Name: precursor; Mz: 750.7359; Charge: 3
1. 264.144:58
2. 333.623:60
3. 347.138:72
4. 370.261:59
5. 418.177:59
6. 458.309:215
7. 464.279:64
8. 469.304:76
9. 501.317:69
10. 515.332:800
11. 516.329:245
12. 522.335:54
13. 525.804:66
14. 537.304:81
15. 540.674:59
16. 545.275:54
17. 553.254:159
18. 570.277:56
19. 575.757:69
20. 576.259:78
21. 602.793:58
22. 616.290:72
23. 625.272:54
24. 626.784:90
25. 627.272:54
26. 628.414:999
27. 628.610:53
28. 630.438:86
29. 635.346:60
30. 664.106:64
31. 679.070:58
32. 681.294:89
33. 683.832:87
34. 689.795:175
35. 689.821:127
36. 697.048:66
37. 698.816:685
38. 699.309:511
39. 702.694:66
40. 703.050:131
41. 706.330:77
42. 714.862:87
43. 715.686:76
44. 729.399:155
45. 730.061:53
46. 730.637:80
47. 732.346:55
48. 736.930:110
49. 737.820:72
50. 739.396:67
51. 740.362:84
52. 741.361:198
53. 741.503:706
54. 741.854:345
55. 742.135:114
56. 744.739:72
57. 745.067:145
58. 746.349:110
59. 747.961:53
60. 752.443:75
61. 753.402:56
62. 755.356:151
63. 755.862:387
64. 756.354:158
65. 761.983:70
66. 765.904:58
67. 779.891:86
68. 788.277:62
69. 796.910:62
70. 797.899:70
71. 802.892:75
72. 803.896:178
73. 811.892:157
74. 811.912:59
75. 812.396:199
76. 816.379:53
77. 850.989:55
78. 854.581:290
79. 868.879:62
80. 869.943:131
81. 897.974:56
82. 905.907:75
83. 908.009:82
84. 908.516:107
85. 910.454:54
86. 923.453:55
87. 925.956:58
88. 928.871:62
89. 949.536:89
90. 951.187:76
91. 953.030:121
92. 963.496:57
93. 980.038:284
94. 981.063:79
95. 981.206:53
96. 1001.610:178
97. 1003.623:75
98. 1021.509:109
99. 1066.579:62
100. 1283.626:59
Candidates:
  GSFGSNDIRESVM[+15.9949]IIIGALVR [near certain, 99%]
Molecular formula: C97H164N28O31S
Precursor mass error: +0.9 ppm
Share of listed intensity explained: 47%
Peak assignments:
ion	m/z
b5-H2O	418.177
y4	458.309
y9^2	501.317
y5	515.332
b11^2	575.757
b11^2+i	576.259
b12-H2O^2	616.290
y6	628.414
b13-H2O^2	689.795
b13^2	698.816
precursor-CH4SO^3	729.399
y13^2	736.930
y7	741.503
precursor-H2O^3	744.739
precursor-NH3^3	745.067
b14-H2O^2	746.349
b14^2	755.356
b15-H2O^2	802.892
b15^2	811.892
b15^2+i	812.396
y15^2	850.989
y8	854.581
y16^2	908.009
y16^2+i	908.516
b18-H2O^2	923.453
y18^2	980.038
y9	1001.610

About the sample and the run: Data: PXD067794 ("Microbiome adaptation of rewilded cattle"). The sample was obtained from Bos taurus. Microbial cells washed off faeces with tert-butanol/Tween buffer, bead-beaten in SDS lysis buffer, cleaned by SDS-PAGE, in-gel trypsin digestion; nano-LC-MS/MS on a timsTOF Pro. The sample: material: feces; setting: rewilded free-ranging herd, forest and coastal foraging; extract: microbial cell protein, in-gel tryptic digest. Protease: trypsin. Note that the instrument was timsTOF Pro.